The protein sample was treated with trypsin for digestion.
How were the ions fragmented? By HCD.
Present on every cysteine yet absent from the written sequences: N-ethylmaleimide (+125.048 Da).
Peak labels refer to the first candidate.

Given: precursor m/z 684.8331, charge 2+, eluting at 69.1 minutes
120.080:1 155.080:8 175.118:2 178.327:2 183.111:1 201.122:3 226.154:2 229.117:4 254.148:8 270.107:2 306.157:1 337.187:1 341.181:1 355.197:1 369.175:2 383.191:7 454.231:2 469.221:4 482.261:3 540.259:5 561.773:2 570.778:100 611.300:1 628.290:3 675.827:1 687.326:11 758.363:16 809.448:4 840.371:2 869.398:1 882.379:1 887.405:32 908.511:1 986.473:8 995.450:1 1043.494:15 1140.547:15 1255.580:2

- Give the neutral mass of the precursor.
  M = (m/z − 1.00728) × 2 = 1367.652 Da.

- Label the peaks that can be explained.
  175.118: y(1)+ +R
306.157: y(2)+ +M
469.221: y(3)+ +Y
540.259: y(4)+ +A
687.326: y(5)+ +F
758.363: y(6)+ +A
887.405: y(7)+ +E
986.473: y(8)+ +V
1043.494: y(9)+ +G
1140.547: y(10)+ +P
570.778: y(10)++
1255.580: y(11)+ +D
628.290: y(11)++
229.117: b(2)+ +ID
383.191: b(4)+ +PG
482.261: b(5)+ +V
611.300: b(6)+ +E
869.398: y(7)-H2O+
561.773: y(10)-H2O++
201.122: a(2)+
355.197: a(4)+
675.827: p-H2O++
155.080: int(PG)
254.148: int(PGV)
270.107: int(DPG)
369.175: int(DPGV)
454.231: int(PGVEA)
120.080: immonium F

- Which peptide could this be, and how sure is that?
  1. IDPGVEAFAYMR (prob. 0.99)

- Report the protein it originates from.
  BY PROTMAP: gi|472580382|gb|EMS18189.1| NADH-ubiquinone oxidoreductase subunit [Rhodosporidium toruloides NP11] gi|647402912|emb|CDR49098.1| RHTO0S23e00584g1_1 [Rhodosporidium toruloides] (FGENESH: predicted gene_1.72, A0A0K3CAN4, Rhodotorula toruloides), residues 20 to 31; the same sequence is also encoded elsewhere (other genes: 3).

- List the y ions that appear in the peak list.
  y1, y2, y3, y4, y5, y6, y7, y8, y9, y10 and y11.

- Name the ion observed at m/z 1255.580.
  The signal at m/z 1255.580 corresponds to y(11)+, namely the last 11 residues (DPGVEAFAYMR), charge 1+.

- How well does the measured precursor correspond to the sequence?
  m/z calculated: 684.8345. Resulting error: -2.0 ppm.